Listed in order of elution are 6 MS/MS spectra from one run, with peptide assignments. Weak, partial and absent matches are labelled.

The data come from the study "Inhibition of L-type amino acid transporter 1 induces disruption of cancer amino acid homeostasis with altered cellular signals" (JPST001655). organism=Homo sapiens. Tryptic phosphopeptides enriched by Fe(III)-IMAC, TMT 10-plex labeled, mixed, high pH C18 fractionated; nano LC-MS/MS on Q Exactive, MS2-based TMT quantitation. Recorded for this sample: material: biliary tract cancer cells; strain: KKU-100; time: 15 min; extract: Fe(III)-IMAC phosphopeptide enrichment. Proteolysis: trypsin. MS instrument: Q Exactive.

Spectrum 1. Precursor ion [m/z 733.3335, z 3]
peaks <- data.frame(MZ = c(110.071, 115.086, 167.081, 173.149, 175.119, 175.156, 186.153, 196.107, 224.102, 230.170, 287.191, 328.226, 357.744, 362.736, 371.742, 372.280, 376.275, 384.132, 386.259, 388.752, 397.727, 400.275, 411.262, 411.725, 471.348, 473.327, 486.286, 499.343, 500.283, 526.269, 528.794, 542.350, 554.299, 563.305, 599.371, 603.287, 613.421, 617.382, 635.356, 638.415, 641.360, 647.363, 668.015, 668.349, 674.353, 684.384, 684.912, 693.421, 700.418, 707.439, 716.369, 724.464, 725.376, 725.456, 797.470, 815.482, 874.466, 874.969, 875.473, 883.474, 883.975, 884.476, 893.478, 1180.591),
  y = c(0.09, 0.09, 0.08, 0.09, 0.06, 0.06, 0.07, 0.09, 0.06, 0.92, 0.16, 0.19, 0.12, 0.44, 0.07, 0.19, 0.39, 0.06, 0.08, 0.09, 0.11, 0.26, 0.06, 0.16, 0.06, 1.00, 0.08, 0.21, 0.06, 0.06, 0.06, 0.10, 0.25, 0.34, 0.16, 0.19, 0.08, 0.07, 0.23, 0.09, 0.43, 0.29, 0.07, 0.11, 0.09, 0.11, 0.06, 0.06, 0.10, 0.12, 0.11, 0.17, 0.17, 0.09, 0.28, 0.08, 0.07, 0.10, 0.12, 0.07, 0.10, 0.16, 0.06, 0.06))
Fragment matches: {"whole tag": 230.17, "b(1)": 287.19, "b(4)++": 328.23, "b(5)-H3PO4++": 362.74, "a(2)": 372.28, "y(1)": 376.28, "b(2)": 400.28, "b(6)-H3PO4++": 411.26, "b(5)++": 411.73, "a(3)": 471.35, "y(2)": 473.33, "b(3)": 499.34, "y(3)-H3PO4": 542.35, "y(4)-H3PO4": 599.37, "b(9)-H3PO4++": 603.29, "b(4)-NH3": 638.42, "y(5)-H3PO4": 700.42, "b(5)-H3PO4": 724.46, "y(6)-H3PO4": 797.47}
Sequences that fit:
1. [TMT6plex]-GIVRS[Phospho]PC[Carbamidomethyl]GS[Phospho]PTGS[Phospho]PK[TMT6plex]	0.80
2. [TMT6plex]-GIVRS[Phospho]PC[Carbamidomethyl]GS[Phospho]PT[Phospho]GSPK[TMT6plex]	0.15
Same sequence; the site is what is uncertain.

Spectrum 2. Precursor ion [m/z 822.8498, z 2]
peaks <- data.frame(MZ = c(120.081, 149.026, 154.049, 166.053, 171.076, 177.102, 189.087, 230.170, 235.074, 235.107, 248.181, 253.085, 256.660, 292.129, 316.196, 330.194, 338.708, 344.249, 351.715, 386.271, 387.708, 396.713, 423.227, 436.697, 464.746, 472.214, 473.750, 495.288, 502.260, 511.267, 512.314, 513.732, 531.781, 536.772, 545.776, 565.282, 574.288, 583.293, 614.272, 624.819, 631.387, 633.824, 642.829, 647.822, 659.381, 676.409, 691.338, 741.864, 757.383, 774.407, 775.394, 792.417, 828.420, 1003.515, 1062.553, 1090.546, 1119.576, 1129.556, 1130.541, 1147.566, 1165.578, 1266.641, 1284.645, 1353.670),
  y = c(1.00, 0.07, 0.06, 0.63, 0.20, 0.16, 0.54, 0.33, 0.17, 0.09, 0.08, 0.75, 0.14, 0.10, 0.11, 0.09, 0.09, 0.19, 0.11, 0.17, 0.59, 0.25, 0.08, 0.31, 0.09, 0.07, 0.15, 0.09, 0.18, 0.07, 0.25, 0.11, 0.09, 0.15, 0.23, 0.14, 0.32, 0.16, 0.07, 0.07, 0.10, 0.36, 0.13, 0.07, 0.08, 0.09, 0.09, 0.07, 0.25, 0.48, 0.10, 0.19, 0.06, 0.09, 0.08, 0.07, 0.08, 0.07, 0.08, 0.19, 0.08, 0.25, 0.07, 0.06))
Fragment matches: {"immonium F": 120.08, "y(1)": 166.05, "y(2)-CH4SO": 189.09, "whole tag": 230.17, "y(2)-H2O": 235.07, "FS internal": 235.11, "y(2)": 253.09, "SGF internal": 292.13, "b(1)": 386.27, "b(6)-H3PO4++": 423.23, "b(6)++": 472.21, "b(7)-H3PO4++": 473.75, "b(8)-H3PO4++": 502.26, "b(3)-H3PO4": 512.31, "b(7)-H2O++": 513.73, "b(9)-H3PO4++": 545.78, "b(10)-H3PO4++": 574.29, "b(10)-H2O++": 614.27, "b(11)-H3PO4++": 647.82, "b(4)-H3PO4": 659.38, "b(12)-H3PO4++": 691.34, "b(5)-H3PO4": 774.41, "b(8)-H3PO4": 1003.52, "b(9)-H3PO4": 1090.55, "b(10)-H3PO4": 1147.57}
Sequences that fit:
1. [TMT6plex]-RGS[Phospho]FDATGSGFSM[Oxidation]	0.99
Precursor error: -0.2 ppm
Bonds covered: 4 of 12

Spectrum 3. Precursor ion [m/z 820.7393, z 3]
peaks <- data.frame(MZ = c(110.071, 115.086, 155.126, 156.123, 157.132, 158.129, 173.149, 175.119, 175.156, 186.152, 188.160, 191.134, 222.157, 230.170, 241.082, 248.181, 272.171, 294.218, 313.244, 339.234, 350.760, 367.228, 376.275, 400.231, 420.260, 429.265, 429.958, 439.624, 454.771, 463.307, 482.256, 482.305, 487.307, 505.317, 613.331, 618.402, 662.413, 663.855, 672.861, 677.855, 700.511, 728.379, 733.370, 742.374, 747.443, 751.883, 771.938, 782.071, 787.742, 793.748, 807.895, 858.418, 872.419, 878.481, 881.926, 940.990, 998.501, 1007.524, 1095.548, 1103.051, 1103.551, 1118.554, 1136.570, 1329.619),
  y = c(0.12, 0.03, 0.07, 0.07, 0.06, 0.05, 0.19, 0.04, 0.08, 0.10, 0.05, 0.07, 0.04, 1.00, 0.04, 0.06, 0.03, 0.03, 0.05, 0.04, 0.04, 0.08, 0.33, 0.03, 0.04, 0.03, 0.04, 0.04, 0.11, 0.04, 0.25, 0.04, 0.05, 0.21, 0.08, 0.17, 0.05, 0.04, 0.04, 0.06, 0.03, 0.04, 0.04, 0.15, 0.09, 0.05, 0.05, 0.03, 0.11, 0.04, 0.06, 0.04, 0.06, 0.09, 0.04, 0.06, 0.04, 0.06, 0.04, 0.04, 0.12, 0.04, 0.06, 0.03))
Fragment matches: {"immonium H": 110.07, "whole tag": 230.17, "a(1)": 339.23, "b(1)": 367.23, "y(1)": 376.28, "b(3)++": 420.26, "b(4)-H3PO4++": 454.77, "b(2)": 482.26, "y(2)-H2O": 487.31, "y(2)": 505.32, "b(7)-H3PO4++": 613.33, "y(3)": 618.40, "b(8)-H3PO4++": 677.86, "b(9)-H3PO4++": 742.37, "y(4)": 747.44, "parent-H3PO4+++": 787.74, "b(10)-H3PO4++": 807.90, "b(11)-H3PO4++": 872.42, "y(5)": 878.48, "y(6)": 1007.52, "y(7)-H2O": 1118.55, "y(7)": 1136.57}
Sequences that fit:
1. [TMT6plex]-HDK[TMT6plex]S[Phospho]STEEEMEIEK[TMT6plex] as its M+1 isotope	0.90
2. [TMT6plex]-HDK[TMT6plex]SS[Phospho]TEEEMEIEK[TMT6plex] as its M+1 isotope	0.05
Same sequence; the site is what is uncertain.
Bonds covered: 10 of 13

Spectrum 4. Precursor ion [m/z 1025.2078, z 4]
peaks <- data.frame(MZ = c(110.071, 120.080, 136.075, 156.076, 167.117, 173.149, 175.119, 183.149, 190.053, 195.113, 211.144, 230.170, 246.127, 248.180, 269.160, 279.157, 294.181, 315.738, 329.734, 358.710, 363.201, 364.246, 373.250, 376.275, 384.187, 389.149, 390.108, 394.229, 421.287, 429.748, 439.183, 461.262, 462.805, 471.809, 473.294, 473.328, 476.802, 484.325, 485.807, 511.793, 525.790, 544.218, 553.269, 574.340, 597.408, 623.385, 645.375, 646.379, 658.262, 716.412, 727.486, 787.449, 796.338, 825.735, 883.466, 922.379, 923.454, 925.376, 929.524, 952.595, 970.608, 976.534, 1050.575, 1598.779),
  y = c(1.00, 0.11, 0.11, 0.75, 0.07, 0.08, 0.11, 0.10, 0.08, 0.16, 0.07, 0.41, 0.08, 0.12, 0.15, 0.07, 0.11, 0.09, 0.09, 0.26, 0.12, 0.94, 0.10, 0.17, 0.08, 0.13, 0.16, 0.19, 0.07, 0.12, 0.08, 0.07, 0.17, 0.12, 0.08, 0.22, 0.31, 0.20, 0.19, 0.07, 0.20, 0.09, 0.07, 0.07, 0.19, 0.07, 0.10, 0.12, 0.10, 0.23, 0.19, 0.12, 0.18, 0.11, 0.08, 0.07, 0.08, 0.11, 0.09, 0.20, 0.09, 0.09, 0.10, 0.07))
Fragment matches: {"immonium H": 110.07, "immonium F": 120.08, "immonium Y": 136.08, "y(1)": 156.08, "PP-CO internal": 167.12, "PP internal": 195.11, "whole tag": 230.17, "y(2)": 269.16, "PPV internal": 294.18, "b(2)++": 329.73, "b(3)-H3PO4++": 364.25, "y(3)": 384.19, "C[Carbamidomethyl]LD internal": 389.15, "NC[Carbamidomethyl]D internal": 390.11, "b(5)-H3PO4++": 476.80, "b(5)++": 525.79, "y(4)": 544.22, "b(8)-H3PO4++": 623.39, "y(5)": 658.26, "b(3)-H3PO4": 727.49, "y(7)": 922.38, "b(12)++": 923.45, "b(5)-H3PO4": 952.60, "b(5)": 1050.58}
Sequences that fit:
1. [TMT6plex]-AK[TMT6plex]S[Phospho]PQPPVEEEDEHFDDTVVC[Carbamidomethyl]LDTYNC[Carbamidomethyl]DLH	0.90
Precursor error: -2.3 ppm
Bonds covered: 9 of 29

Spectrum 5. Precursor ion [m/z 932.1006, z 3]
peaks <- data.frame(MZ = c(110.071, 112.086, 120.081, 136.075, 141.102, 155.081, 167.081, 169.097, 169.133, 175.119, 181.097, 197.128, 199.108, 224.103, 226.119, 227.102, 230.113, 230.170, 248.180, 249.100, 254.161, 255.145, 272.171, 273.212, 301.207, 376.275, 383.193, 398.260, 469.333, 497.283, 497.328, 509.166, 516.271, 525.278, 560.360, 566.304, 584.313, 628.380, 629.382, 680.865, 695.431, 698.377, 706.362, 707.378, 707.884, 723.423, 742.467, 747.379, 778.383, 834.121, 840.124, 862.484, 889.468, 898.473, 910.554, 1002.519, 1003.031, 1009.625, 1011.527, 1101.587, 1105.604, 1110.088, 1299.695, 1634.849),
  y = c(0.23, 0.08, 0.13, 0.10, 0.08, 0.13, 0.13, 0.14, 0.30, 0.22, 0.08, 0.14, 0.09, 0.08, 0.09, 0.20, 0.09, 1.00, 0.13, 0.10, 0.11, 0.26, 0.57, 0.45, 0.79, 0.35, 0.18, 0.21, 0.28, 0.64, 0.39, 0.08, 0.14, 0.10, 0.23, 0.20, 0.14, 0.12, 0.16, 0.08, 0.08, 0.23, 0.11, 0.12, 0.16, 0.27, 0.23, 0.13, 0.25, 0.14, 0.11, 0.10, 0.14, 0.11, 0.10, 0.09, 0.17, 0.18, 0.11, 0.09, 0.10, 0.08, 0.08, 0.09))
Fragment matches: none made
Sequences that fit: no reliable match

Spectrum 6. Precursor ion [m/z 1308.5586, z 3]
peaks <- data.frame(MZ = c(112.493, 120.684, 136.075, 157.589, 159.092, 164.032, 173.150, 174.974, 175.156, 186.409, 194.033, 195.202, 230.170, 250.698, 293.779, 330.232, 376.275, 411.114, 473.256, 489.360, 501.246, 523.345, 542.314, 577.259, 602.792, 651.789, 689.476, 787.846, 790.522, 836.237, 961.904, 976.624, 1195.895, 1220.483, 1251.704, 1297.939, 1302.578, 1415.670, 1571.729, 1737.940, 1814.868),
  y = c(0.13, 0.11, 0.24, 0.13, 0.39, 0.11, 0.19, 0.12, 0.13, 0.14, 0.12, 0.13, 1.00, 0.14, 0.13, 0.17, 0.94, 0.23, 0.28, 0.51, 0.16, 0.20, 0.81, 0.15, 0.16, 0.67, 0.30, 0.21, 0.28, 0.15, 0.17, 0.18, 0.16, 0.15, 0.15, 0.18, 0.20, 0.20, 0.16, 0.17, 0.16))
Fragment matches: {"immonium Y": 136.08, "immonium W": 159.09, "whole tag": 230.17, "a(1)": 330.23, "y(1)": 376.28, "b(2)": 473.26, "y(2)": 489.36, "b(6)++": 501.25, "b(9)++": 651.79, "y(4)": 689.48, "b(12)++": 787.85, "y(5)": 790.52, "y(7)": 976.62, "b(9)": 1302.58}
Sequences that fit:
1. [TMT6plex]-QDRENEEGDTGNWYSS[Phospho]DEDEGGS[Phospho]SVTSILK[TMT6plex] as its M+1 isotope	0.20
2. [TMT6plex]-QDRENEEGDTGNWYS[Phospho]SDEDEGGS[Phospho]SVTSILK[TMT6plex] as its M+1 isotope	0.20
3. [TMT6plex]-QDRENEEGDTGNWYS[Phospho]S[Phospho]DEDEGGSSVTSILK[TMT6plex] as its M+1 isotope	0.15
4. [TMT6plex]-QDRENEEGDTGNWY[Phospho]SSDEDEGGS[Phospho]SVTSILK[TMT6plex] as its M+1 isotope	0.10
Same sequence; the site is what is uncertain.